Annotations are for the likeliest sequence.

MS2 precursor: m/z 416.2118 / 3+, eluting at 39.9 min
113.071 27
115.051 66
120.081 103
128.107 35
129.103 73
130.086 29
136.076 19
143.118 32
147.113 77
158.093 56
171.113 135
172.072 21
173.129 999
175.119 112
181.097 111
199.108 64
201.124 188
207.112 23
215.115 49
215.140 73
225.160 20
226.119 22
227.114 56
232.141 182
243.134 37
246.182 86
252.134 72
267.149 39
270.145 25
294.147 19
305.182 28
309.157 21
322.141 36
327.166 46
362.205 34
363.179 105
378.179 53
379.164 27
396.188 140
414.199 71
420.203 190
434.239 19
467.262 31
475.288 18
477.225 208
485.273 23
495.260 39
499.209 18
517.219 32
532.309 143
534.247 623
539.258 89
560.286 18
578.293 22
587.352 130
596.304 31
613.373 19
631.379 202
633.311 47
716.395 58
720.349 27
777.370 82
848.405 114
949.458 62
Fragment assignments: internal GG (115.051), y1-NH3 (158.093), internal PT-CO (171.113), internal GGG (172.072), a2 (173.129), y1 (175.119), internal PT-H2O (181.097), internal PT (199.108), b2 (201.124), y2-NH3 (215.115), y2 (232.141), internal PTA-H2O (252.134), internal PTA (270.145), internal PTAG (327.166), y3 (363.179), internal PTAGS (414.199), y4 (420.203), y5 (477.225), y6-NH3 (517.219), y6 (534.247), b7-H2O (596.304), y7 (633.311), y8 (720.349), y9 (777.370), y10 (848.405), y11 (949.458)
Call: SLPTAGSVGGGMGR
Confidence in the match: secure
Mods: none
Molecular formula: C50H87N17O18S
Monoisotopic mass: 1245.6136 Da
Cleavages seen: 12 of 13
Source protein: Protein Smaug homolog 1 (SAMD4A, Q9UPU9)
Residues: 580-593

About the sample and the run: The sample material stems from Homo sapiens. Fragment ions were generated by HCD.